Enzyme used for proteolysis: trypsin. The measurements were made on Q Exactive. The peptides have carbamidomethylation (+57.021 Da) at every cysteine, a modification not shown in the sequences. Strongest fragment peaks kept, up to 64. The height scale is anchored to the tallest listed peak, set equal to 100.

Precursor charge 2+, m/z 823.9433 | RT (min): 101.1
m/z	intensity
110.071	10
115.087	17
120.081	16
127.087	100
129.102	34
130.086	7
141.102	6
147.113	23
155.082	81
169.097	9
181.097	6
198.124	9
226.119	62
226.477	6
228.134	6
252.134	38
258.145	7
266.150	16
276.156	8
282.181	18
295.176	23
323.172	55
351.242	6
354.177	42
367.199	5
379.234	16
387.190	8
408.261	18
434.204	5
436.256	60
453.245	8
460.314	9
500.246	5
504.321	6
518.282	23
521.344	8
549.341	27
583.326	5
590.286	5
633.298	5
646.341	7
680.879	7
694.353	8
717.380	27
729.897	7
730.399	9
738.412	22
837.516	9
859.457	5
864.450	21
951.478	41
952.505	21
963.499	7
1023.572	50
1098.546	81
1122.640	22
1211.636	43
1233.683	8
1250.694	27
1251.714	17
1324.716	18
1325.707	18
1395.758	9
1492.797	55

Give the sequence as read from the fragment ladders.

Neutral mass 1645.872 Da (precursor m/z 823.9433, 2+).

Reading the y ions from the C-terminus, with water plus a proton (19.018) as the start:
y1 147.113: +128.095 = K
y2 276.156: +129.043 = E
y4 518.282: +242.126 = a gap, perhaps E + L/I, or K + N
y5 646.341: +128.059 = Q
y6 717.380: +71.039 = A
y7 864.450: +147.070 = F
y8 951.478: +87.028 = S
y9 1098.546: +147.068 = F
y10 1211.636: +113.090 = L/I
y11 1324.716: +113.080 = L/I
y12 1395.758: +71.042 = A
y13 1492.797: +97.039 = P
Between the last y ion and the whole peptide (MH+): 154.08 = a gap, perhaps G + P

b ladder from the N-terminus, baseline proton = 1.007:
b2 155.082: +154.075 = a gap, perhaps G + P
b3 252.134: +97.052 = P
b4 323.172: +71.038 = A
b5 436.256: +113.084 = L/I
b6 549.341: +113.085 = L/I

Together the steps give {154.075}PALLFSFAQ{242.126}EK, with each open stretch written as its mass. Leu and Ile weigh the same, so both are written L.

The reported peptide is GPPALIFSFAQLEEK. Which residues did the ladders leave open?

- GP: calculated 154.074, observed 154.075
- LE: calculated 242.127, observed 242.126
Calculated mass 1645.872 Da; observed 1645.872 Da.

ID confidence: 0.99
Assignments: imm F 120.08, a2 127.09, y1-18 129.10, y1-17 130.09, PA-28 internal 141.10, y1 147.11, b2 155.08, PA internal 169.10, b3 252.13, y2-18 258.15, PPA internal 266.15, y2 276.16, PAL internal 282.18, a4 295.18, b4 323.17, PPAL internal 379.23, y3-18 387.19, a5 408.26, SFAQ internal 434.20, b5 436.26, y4 518.28, a6 521.34, b6 549.34, y5 646.34, y6 717.38, y7 864.45, y8 951.48, y9 1098.55, y10 1211.64, y11 1324.72, y12 1395.76, y13 1492.80